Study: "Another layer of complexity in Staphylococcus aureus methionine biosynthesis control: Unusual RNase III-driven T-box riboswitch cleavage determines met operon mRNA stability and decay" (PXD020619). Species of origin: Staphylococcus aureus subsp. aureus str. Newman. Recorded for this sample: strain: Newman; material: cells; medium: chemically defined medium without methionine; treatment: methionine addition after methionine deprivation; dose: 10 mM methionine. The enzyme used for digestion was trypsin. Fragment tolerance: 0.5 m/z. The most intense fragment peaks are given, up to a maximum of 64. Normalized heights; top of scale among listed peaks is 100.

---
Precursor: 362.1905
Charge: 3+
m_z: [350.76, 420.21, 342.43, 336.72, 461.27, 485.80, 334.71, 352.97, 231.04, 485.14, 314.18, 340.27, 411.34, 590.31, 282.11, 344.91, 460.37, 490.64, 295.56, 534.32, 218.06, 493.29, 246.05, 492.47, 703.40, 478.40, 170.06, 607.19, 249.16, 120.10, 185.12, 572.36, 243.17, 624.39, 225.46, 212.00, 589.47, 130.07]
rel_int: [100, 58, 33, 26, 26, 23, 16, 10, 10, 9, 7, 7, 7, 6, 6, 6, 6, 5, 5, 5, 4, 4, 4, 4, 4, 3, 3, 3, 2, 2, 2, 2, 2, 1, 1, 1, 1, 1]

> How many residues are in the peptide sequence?
Residue count: 8.

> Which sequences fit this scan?
NMK[Label:13C(6)15N(2)]LEFER[Label:13C(6)15N(4)] (99%)

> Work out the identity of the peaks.
420.21 (y6 2+) | 461.27 (y3) | 485.80 (y7 2+) | 231.04 (y3 2+) | 314.18 (y2) | 411.34 (y6-H2O 2+) | 590.31 (y4) | 218.06 (a2) | 246.05 (b2) | 703.40 (y5) | 120.10 (imm. F) | 185.12 (y1) | 624.39 (b5)

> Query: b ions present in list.
b2 and b5.